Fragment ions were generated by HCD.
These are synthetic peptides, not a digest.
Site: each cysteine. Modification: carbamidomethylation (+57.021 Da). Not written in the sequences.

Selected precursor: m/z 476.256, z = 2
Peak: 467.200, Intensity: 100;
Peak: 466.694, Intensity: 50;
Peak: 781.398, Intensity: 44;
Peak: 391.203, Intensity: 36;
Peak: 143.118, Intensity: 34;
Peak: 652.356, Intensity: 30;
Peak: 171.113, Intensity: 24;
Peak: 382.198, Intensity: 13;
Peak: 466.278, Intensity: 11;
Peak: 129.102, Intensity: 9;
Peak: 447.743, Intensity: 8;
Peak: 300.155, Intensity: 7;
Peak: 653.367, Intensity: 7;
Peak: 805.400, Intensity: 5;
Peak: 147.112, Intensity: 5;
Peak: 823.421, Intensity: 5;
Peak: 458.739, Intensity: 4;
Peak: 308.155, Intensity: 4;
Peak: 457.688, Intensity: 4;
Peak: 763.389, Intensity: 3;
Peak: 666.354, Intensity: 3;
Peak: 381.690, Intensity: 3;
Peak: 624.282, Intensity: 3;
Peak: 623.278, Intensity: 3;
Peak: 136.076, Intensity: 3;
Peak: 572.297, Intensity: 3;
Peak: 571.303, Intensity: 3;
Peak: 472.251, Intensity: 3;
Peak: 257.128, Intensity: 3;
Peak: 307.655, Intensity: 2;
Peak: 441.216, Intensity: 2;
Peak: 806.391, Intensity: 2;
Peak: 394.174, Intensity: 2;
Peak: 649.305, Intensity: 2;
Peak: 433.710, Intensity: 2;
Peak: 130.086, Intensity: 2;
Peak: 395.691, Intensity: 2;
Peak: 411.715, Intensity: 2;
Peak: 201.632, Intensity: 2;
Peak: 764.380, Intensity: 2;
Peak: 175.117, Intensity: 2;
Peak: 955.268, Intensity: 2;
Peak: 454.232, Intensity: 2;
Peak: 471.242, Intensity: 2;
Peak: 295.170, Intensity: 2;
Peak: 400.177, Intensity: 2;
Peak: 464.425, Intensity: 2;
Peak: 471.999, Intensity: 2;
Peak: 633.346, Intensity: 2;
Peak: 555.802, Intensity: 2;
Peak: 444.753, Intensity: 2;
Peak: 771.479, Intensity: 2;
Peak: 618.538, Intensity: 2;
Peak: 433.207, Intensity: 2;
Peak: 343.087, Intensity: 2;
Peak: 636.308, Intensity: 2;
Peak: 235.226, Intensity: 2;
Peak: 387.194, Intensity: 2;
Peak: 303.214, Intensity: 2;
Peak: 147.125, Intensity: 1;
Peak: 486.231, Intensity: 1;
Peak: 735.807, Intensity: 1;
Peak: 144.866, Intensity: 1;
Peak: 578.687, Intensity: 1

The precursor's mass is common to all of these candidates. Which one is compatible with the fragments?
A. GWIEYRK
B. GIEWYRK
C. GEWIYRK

GIEWYRK, labeled B.

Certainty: 0.99
Peak assignments:
m/z 129.102: y1-H2O
m/z 130.086: y1-NH3
m/z 136.076: imm Y
m/z 143.118: a2
m/z 147.112: y1
m/z 171.113: b2
m/z 300.155: b3
m/z 303.214: y2
m/z 382.198: y5-H2O++
m/z 391.203: y5++
m/z 447.743: y6++
m/z 466.278: y3
m/z 486.231: b4
m/z 652.356: y4
m/z 763.389: y5-H2O
m/z 764.380: y5-NH3
m/z 781.398: y5
m/z 805.400: b6